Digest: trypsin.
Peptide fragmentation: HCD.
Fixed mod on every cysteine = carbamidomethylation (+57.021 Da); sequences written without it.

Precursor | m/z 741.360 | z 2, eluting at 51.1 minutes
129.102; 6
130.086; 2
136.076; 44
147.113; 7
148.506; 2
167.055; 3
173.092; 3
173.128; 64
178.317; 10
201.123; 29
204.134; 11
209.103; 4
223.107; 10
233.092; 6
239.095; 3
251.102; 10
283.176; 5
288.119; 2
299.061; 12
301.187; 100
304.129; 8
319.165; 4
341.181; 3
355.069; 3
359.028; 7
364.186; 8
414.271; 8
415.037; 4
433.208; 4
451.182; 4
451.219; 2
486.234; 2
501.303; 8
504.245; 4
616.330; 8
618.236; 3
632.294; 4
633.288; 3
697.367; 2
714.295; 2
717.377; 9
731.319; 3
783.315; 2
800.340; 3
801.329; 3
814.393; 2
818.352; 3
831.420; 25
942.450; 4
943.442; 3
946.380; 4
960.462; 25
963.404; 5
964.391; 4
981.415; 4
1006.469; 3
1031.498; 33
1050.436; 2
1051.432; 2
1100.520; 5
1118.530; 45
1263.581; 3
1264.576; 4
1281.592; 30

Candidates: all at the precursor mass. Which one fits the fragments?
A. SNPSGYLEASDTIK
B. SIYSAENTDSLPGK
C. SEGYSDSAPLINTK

B, i.e. SIYSAENTDSLPGK. Matched ions (b and y): 1 for A, 16 for B and 1 for C.

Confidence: very strong
Peak assignments:
| m/z | ion |
|---|---|
| 147.11 | y1 |
| 204.13 | y2 |
| 301.19 | y3 |
| 414.27 | y4 |
| 501.30 | y5 |
| 616.33 | y6 |
| 717.38 | y7 |
| 831.42 | y8 |
| 960.46 | y9 |
| 1031.50 | y10 |
| 1118.53 | y11 |
| 1281.59 | y12 |
| 201.12 | b2 |
| 364.19 | b3 |
| 451.22 | b4 |
| 981.42 | b9 |
| 129.10 | y1-H2O |
| 130.09 | y1-NH3 |
| 283.18 | y3-H2O |
| 814.39 | y8-NH3 |
| 942.45 | y9-H2O |
| 943.44 | y9-NH3 |
| 1100.52 | y11-H2O |
| 1263.58 | y12-H2O |
| 1264.58 | y12-NH3 |
| 632.29 | y12-H2O++ |
| 433.21 | b4-H2O |
| 504.25 | b5-H2O |
| 633.29 | b6-H2O |
| 963.40 | b9-H2O |
| 964.39 | b9-NH3 |
| 1050.44 | b10-H2O |
| 173.13 | a2 |
| 223.11 | int(YS-CO) |
| 233.09 | int(YS-H2O) |
| 251.10 | int(YS) |
| 288.12 | int(SAE) |
| 451.18 | int(YSAE) |
| 136.08 | immonium Y |
| 1051.43 | b10-H2O M+1 |